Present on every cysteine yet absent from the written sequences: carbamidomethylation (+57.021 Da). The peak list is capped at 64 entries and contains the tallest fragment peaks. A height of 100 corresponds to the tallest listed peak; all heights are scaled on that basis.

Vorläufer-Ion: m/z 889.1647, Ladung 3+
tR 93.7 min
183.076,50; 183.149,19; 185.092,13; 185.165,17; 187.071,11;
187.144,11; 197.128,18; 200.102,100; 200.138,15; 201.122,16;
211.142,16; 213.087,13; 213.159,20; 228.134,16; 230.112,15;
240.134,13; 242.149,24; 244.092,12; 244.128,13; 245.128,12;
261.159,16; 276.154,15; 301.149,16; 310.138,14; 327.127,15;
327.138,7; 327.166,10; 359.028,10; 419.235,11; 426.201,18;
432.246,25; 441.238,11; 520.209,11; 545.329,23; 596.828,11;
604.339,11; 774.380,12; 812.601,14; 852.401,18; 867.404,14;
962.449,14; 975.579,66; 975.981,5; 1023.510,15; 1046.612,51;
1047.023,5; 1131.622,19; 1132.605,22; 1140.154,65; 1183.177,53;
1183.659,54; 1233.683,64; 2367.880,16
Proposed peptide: AQTSGEAAPILERLETVLLQLGVEK
Confidence: fairly high, 90%
PTMs: none
Formula: C117H201N31O39
Precursor error: +0.9 ppm
Explained intensity: 41%
Bond coverage: 7 of 24
Organism: Phaeodactylum tricornutum
Precursor neutral mass: 2664.472 Da
Matched peaks: 183.076 b2-17 | 200.102 b2 | 240.134 int. AAP | 276.154 y2 | 301.149 b3 | 432.246 y4 | 545.329 y5 | 975.579 y17^2 | 1046.612 y19^2 | 1183.177 y22^2 | 1233.683 y23^2

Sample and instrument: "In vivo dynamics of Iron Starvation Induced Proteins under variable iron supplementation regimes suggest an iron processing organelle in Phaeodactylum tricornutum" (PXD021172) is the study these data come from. Taxon: Phaeodactylum tricornutum. Sample conditions: material: cells. Protease for the digest: trypsin. The data come from Q Exactive Plus.